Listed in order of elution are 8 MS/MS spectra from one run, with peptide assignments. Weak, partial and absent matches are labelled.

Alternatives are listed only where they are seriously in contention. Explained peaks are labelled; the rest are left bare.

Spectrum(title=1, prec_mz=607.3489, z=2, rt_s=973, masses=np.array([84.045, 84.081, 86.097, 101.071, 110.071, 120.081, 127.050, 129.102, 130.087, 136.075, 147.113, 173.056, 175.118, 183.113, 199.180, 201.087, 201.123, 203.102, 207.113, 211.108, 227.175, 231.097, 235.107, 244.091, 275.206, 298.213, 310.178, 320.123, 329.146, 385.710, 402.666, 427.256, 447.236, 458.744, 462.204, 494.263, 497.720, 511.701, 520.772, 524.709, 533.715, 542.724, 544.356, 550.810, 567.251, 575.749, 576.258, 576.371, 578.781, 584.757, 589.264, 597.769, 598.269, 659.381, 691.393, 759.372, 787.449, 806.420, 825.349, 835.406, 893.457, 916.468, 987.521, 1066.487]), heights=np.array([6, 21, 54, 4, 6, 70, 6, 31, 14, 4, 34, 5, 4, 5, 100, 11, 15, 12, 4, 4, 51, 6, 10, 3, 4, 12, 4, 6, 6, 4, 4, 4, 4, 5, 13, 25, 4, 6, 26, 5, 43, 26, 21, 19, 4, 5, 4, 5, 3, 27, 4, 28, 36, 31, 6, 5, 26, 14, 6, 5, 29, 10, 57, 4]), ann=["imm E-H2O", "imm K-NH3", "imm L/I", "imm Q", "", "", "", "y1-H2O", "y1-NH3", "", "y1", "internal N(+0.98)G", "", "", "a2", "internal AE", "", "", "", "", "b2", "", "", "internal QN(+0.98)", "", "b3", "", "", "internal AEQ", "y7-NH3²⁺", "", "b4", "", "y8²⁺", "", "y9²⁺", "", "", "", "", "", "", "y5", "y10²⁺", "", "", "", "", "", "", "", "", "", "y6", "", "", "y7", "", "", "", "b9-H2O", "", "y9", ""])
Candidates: {"IIAEQN(+0.98)GAIRK": "99%"}
Modified residues: deamidation on N6
Taxon: Psylliodes chrysocephalus
Precursor neutral mass: 1212.683 Da

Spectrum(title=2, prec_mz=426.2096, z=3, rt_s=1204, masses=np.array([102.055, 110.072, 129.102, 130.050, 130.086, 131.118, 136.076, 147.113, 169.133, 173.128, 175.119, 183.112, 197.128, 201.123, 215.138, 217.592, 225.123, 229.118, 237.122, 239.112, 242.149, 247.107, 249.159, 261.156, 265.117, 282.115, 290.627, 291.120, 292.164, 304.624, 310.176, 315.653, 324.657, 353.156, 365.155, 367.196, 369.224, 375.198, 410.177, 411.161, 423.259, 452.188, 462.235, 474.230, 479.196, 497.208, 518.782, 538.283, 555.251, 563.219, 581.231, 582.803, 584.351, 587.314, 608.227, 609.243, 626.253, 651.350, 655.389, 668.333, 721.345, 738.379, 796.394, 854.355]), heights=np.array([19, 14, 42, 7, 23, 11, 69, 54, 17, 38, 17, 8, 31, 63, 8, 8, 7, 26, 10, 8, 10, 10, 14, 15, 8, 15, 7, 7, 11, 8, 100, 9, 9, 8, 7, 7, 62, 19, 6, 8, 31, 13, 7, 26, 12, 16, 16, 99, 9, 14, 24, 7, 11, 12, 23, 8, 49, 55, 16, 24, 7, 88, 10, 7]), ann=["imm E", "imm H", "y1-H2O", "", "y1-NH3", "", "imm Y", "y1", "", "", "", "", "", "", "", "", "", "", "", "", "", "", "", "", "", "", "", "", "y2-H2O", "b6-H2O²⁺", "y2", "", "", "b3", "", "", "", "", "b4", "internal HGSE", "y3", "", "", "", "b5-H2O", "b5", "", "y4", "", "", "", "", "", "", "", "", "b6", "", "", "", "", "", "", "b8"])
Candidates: {"(+57.02)-GTHGSELDIYK": "65%", "GTH(+57.02)GSELDIYK": "5%"}
The peaks do not settle the modification site.
Precursor neutral mass: 1275.607 Da

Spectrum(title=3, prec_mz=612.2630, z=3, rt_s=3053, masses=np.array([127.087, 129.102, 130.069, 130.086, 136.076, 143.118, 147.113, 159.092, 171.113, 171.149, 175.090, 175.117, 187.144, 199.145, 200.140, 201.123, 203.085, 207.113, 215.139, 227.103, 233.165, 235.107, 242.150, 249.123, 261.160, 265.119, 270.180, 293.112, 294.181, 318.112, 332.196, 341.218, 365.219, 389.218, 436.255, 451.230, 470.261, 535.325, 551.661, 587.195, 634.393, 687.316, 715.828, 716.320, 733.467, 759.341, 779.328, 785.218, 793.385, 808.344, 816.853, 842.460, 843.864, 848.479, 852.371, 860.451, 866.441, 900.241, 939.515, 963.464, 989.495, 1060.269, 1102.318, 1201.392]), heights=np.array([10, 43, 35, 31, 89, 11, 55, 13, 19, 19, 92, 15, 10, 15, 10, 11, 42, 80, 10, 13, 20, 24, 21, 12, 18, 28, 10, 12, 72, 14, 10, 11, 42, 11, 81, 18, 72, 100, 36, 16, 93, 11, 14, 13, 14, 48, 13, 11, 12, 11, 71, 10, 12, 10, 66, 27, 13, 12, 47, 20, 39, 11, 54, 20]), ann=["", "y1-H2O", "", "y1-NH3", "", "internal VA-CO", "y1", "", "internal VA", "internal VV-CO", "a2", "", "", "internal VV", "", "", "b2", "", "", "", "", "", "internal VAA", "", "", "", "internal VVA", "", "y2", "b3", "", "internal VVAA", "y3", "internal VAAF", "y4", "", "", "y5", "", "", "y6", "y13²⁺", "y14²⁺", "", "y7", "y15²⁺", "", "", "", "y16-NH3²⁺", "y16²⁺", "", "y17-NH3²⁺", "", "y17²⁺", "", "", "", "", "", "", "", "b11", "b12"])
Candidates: {"MADSGGTDDDDVVVAAFK + a sodium ion in place of a proton (+21.982 Da) (site open)": "90%"}
Taxon: Psylliodes chrysocephalus
Precursor neutral mass: 1833.767 Da

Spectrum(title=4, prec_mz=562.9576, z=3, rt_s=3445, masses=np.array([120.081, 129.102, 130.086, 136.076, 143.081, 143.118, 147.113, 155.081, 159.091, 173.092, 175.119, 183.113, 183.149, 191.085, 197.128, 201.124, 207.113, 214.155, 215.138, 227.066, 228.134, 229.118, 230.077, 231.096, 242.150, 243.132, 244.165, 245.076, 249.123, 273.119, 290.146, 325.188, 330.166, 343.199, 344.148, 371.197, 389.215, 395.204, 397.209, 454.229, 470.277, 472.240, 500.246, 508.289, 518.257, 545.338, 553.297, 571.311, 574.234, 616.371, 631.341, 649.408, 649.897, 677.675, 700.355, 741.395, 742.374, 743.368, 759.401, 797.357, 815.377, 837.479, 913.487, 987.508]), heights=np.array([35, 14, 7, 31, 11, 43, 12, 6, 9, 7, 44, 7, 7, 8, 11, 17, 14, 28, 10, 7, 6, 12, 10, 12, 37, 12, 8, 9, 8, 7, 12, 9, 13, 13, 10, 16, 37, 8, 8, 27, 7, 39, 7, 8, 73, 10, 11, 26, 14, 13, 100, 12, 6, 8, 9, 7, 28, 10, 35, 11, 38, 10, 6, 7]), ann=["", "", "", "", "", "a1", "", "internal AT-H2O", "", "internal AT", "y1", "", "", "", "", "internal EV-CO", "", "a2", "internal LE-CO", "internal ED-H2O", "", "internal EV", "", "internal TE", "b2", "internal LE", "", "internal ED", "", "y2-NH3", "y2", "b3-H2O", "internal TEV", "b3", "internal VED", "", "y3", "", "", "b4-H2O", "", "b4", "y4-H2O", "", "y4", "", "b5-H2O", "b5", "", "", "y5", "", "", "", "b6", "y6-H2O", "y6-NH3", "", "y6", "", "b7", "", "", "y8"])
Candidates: {"(+57.02)-LATEVEDLQLEVDR": "70%"}
Precursor neutral mass: 1685.851 Da

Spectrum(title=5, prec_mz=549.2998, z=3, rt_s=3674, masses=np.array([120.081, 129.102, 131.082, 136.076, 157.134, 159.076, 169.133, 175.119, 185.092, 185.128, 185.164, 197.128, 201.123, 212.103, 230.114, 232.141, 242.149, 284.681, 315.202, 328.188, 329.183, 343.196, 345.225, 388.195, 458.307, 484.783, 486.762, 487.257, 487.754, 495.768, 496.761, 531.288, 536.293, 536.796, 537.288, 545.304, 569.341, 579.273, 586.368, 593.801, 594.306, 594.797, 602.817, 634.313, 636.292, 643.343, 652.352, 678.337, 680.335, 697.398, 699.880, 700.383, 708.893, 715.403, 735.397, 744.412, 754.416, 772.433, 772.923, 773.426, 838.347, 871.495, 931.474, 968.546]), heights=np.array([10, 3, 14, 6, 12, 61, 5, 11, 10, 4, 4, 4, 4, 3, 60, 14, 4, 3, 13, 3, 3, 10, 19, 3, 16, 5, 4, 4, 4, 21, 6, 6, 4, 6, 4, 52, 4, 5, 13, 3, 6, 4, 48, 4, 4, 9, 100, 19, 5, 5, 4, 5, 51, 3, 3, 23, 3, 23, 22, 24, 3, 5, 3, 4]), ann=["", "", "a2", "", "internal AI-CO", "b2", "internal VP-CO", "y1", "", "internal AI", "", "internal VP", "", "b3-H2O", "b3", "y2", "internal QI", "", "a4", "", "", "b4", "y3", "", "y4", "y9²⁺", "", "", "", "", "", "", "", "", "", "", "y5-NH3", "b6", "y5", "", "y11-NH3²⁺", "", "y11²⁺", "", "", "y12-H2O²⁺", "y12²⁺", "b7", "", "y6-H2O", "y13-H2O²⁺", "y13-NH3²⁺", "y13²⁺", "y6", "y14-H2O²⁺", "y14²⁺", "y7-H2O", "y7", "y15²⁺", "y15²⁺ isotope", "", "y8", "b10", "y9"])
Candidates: {"TGAIVDVPVGEQILGR and a sodium ion in place of a proton (+21.982 Da), position not fixed by the fragments": "90%"}
Taxon: Psylliodes chrysocephalus
Precursor neutral mass: 1644.878 Da

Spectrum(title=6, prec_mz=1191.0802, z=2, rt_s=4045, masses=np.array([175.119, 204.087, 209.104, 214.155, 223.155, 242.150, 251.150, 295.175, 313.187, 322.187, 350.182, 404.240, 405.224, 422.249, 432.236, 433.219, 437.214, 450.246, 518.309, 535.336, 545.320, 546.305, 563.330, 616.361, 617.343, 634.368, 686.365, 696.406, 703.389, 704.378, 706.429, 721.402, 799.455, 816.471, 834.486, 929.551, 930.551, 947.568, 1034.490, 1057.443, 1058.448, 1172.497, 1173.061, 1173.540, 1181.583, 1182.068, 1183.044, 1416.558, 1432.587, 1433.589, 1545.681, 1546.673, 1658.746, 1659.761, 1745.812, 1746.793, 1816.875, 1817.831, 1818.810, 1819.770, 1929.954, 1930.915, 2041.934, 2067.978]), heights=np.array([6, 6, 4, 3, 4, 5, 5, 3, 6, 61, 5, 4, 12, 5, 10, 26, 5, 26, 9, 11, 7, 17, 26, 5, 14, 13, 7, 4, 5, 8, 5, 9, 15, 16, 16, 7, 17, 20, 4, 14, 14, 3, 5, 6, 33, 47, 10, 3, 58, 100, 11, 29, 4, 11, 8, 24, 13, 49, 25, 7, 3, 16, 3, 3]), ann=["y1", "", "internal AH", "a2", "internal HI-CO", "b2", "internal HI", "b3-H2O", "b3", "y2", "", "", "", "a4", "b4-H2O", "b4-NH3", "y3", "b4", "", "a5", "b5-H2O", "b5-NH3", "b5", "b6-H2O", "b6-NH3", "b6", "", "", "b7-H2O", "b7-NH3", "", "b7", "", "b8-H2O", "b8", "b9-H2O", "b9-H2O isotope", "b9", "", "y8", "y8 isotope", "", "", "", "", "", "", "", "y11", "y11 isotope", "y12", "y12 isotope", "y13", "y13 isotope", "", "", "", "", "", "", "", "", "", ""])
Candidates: {"QLAHIASLIPYDQMTMEDFR selected as M+2": "80%", "QLAHIASLIPYDQ(+0.98)MTMEDFR selected as M+1": "15%"}
The 1 Da shift has two readings: isotope or deamidation.
Taxon: Psylliodes chrysocephalus
Precursor neutral mass: 2380.146 Da (M+2 peak)

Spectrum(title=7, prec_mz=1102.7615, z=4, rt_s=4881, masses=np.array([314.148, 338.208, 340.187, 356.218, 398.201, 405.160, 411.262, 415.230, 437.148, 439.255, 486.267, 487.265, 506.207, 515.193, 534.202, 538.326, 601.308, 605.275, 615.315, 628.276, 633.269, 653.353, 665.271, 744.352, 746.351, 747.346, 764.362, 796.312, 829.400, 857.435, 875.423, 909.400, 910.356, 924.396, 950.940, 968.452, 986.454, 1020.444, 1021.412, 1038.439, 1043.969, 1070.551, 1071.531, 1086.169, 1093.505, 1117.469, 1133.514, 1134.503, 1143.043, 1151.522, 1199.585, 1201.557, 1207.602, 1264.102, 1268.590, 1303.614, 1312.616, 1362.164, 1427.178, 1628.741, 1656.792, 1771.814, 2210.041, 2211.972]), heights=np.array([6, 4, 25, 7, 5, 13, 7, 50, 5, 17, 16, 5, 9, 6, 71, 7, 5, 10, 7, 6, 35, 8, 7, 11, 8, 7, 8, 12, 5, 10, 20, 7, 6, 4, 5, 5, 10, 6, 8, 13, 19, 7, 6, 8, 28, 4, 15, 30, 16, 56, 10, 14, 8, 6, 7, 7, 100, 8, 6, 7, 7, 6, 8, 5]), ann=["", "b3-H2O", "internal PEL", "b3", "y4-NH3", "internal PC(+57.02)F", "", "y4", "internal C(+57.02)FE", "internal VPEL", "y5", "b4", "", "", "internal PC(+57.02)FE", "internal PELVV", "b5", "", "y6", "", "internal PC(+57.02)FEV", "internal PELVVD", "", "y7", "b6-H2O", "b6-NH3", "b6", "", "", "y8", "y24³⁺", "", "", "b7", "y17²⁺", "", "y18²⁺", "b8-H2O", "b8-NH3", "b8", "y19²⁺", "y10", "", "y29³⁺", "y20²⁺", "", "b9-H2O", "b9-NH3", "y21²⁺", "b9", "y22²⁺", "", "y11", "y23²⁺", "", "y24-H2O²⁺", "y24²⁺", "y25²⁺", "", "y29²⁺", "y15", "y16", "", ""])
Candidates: {"EILMNYC(+57.02)NIPC(+57.02)FEVPELVVDAEDANTYHNVIEEAPGNK selected as M+1": "99%"}
Modified residues: carbamidomethylation on C7 and carbamidomethylation on C11
Taxon: Psylliodes chrysocephalus
Precursor neutral mass: 4407.017 Da (M+1 peak)

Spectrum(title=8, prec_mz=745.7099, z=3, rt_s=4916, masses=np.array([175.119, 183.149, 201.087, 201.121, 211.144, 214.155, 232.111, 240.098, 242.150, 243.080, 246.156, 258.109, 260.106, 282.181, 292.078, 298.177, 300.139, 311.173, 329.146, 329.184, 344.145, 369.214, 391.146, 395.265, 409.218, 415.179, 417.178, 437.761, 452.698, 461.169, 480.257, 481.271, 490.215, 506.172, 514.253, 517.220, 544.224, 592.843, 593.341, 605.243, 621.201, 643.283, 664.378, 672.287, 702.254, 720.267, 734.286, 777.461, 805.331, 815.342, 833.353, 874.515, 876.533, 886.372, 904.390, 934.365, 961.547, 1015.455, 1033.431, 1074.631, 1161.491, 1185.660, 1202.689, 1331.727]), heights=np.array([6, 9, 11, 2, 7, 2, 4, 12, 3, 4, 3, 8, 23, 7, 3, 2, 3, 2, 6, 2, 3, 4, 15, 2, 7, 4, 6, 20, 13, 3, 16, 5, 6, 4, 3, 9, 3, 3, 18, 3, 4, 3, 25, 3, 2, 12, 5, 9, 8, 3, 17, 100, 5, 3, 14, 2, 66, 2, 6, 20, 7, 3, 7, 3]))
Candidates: no confident match
Precursor neutral mass: 2234.108 Da

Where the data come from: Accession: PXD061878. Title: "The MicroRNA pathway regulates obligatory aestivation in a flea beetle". Biological source: Psylliodes chrysocephalus. The study asks whether the microRNA pathway regulates obligatory summer dormancy (aestivation) in the cabbage stem flea beetle. Female adults fed dsRNA against Dicer-1 and Drosha, or control dsRNA against GFP, were sampled before aestivation (5 days) and during aestivation (15 days), with controls also at 30 days. Whole-body proteomes were compared by label-free quantification. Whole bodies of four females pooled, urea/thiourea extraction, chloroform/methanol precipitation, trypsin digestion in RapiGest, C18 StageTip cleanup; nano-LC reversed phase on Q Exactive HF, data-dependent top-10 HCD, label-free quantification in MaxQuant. Recorded for this sample: material: whole body, adult females (pool of 4). Proteolysis was carried out with trypsin. Fragmentation technique: HCD.